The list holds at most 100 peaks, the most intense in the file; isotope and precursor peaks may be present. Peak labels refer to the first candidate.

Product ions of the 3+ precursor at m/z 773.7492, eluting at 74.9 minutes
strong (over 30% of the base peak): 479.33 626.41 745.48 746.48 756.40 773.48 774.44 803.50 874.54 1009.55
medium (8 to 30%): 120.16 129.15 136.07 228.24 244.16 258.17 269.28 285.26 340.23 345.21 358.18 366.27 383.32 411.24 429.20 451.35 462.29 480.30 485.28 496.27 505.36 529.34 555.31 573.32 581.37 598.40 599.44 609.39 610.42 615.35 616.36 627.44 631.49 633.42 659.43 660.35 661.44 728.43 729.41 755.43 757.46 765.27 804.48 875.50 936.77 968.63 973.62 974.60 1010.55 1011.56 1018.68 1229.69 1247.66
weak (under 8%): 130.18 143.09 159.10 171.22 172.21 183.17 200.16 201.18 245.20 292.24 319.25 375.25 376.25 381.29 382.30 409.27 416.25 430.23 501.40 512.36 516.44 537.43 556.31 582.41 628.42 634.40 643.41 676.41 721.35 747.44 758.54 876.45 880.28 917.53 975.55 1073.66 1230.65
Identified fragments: 319.25 is y3, 505.36 is y4, 633.42 is y5, 746.48 is y6, 803.50 is y7, 874.54 is y8, 973.62 is y9, 880.28 is y16++, 936.77 is y17++, 285.26 is b3, 143.09 is b3++, 917.53 is b8, 1247.66 is b11, 728.43 is y6-H2O, 1229.69 is b11-H2O, 129.15 is a2 or y1-H2O, 615.35 is y5-H2O or b11-H2O++, 136.07 is Y immonium, 159.10 is W immonium, 747.44 is y6 13C, 875.50 is y8 13C, 974.60 is y9 13C
Putative IDs:
1. GVQYLNEIKDSVVAGLQWATK - secure
PTMs: none; Cleavages seen: 12 of 20; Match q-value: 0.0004; Protein match: Tr-type G domain-containing protein (A0A913XE96)

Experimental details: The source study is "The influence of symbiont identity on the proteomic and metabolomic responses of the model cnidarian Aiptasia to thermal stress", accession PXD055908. This one is from Exaiptasia diaphana. The enzyme used for digestion was trypsin. How were the spectra acquired? On Orbitrap Fusion Lumos, using HCD. Low-resolution MS/MS; allow 0.5 m/z on fragment masses.